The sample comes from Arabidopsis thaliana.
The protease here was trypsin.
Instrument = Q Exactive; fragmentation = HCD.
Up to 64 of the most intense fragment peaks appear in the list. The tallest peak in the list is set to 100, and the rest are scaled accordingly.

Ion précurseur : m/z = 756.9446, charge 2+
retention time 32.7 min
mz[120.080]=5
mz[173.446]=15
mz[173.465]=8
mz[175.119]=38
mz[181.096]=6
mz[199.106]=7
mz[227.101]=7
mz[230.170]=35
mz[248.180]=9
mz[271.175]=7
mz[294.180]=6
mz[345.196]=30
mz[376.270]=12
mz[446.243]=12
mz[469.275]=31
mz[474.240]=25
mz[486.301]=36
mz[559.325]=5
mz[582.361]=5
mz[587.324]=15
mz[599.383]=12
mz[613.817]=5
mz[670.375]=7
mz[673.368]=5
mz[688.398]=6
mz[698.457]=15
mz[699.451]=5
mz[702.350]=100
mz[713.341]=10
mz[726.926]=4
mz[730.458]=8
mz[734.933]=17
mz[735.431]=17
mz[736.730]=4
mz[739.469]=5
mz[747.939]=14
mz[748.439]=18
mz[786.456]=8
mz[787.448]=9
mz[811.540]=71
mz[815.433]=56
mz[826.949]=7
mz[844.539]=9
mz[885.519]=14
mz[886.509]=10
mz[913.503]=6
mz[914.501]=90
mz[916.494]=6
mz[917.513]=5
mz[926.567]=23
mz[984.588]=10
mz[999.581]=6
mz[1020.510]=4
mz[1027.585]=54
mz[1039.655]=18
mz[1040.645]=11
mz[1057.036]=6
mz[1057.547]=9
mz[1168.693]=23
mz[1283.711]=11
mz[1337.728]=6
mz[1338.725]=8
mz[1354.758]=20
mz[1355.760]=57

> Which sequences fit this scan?
[+229.1629]-DELDIVIPTIR, confident, 99%

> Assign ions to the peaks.
175.119 = y1; 486.301 = y4; 599.383 = y5; 698.457 = y6; 811.540 = y7; 926.567 = y8; 1039.655 = y9; 1168.693 = y10; 345.196 = b1; 474.240 = b2; 587.324 = b3; 702.350 = b4; 815.433 = b5; 914.501 = b6; 1027.585 = b7; 271.175 = y2-NH3; 469.275 = y4-NH3; 582.361 = y5-NH3; 446.243 = a2; 559.325 = a3; 886.509 = a6; 747.939 = parent-H2O^2+; 181.096 = internal PT-H2O; 199.106 = internal PT; 230.170 = tag ion; 748.439 = parent-H2O^2+ isotope